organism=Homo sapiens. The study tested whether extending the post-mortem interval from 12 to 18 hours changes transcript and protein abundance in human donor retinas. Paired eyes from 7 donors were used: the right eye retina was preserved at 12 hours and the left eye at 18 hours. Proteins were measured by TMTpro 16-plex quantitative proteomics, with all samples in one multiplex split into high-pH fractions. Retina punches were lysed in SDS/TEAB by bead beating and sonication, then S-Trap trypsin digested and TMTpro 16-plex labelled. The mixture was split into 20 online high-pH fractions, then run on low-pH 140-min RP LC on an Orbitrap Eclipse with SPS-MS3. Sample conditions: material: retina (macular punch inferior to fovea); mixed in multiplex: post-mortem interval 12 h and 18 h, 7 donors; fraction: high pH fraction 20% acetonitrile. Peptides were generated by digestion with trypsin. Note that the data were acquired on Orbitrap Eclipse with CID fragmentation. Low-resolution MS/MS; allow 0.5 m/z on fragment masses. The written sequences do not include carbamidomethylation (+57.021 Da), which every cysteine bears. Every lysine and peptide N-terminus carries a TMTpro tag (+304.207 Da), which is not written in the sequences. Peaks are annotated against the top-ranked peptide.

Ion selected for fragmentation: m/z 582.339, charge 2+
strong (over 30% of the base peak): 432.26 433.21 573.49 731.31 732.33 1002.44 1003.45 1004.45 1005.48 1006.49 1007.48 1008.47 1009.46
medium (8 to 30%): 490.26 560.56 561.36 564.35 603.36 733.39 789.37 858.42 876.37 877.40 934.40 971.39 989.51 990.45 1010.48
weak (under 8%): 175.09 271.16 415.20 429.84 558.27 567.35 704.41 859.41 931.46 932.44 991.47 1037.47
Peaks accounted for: y(1) +R 175.09 | y(4) +GSL 432.26 | y(5) +E 561.36 | y(7) +GL 731.31 | b(2) +QG 490.26 | b(3) +L 603.36 | b(4) +E 732.33 | b(5) +G 789.37 | b(6) +S 876.37 | b(7) +L 989.51 | y(2)-NH3 271.16 | y(4)-NH3 415.20 | b(6)-H2O 858.42 | b(7)-H2O 971.39 | a(4) 704.41 | p-H2O 2+ 573.49 | b(4) isotope 733.39 | b(6) isotope 877.40 | b(7) isotope 990.45
ID: QGLEGSLR
Probability: 99%
Modified residues: only the fixed ones | Bonds covered: 7 of 7 | Stretches of unproven order: none